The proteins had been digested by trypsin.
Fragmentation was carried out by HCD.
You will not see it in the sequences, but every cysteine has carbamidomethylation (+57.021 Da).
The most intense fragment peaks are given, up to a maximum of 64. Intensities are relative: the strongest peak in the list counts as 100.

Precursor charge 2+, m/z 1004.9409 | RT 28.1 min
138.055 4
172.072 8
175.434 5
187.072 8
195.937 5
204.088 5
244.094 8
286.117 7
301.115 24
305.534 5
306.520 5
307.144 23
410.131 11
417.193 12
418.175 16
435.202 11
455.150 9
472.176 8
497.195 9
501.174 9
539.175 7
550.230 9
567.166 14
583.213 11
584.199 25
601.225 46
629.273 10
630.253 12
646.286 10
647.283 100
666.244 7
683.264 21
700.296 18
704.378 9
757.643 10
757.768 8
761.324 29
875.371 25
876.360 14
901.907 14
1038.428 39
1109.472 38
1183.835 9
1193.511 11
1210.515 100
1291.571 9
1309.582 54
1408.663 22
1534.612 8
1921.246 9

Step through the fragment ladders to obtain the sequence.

Precursor m/z 1004.9409, charge 2+, neutral mass 2007.867 Da.

y series (read from the C-terminus; start 19.018, water plus a proton):
y2 307.144: +288.126 = perhaps C(+57.02) + K (order unknown)
y3 435.202: +128.058 = Q
y4 550.230: +115.028 = D
y5 647.283: +97.053 = P
y6 761.324: +114.041 = N
y7 875.371: +114.047 = N
y8 1038.428: +163.057 = Y
y9 1109.472: +71.044 = A
y10 1210.515: +101.043 = T
y11 1309.582: +99.067 = V
y12 1408.663: +99.081 = V
From the last y ion to the intact peptide (MH+): 600.21 = residues left unassigned

The b ladder begins at 1.007 (a proton) and is read from the N-terminus:
b ion 187.072: +186.065 = perhaps W, or A + D, or E + G (order unknown)
b ion 301.115: +114.043 = N
b ion 472.176: +171.061 = perhaps G + N (order unknown)
b ion 601.225: +129.049 = E
b ion 700.296: +99.071 = V

These singly charged ions give only part of the sequence: [186.065]N[171.061]EVVTAYNNPDQ[288.126].

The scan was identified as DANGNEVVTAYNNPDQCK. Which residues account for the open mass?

- DA: calculated 186.064, observed 186.065
- GN: calculated 171.064, observed 171.061
- C[Carbamidomethyl]K: calculated 288.126, observed 288.126
The whole peptide comes to 2007.859 Da, against 2007.867 measured.

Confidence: very strong
Peak labels: y10 = 1210.515, y5 = 647.283, y11 = 1309.582, b6 = 601.225, y8 = 1038.428, y9 = 1109.472, y6 = 761.324, y7 = 875.371, b6-NH3 = 584.199, b3 = 301.115, y2 = 307.144, y12 = 1408.663, b7-NH3 = 683.264, b7 = 700.296, y3-NH3 = 418.175, y5-NH3 = 630.253, y3-H2O = 417.193, y3 = 435.202, b6-H2O = 583.213, y5-H2O = 629.273, y11-H2O²⁺ = 646.286, y4 = 550.230, internal PDQC = 501.174, b5-NH3 = 455.150, y11-H2O = 1291.571, internal NE = 244.094, internal NG = 172.072, b5 = 472.176, b2 = 187.072, internal NGN = 286.117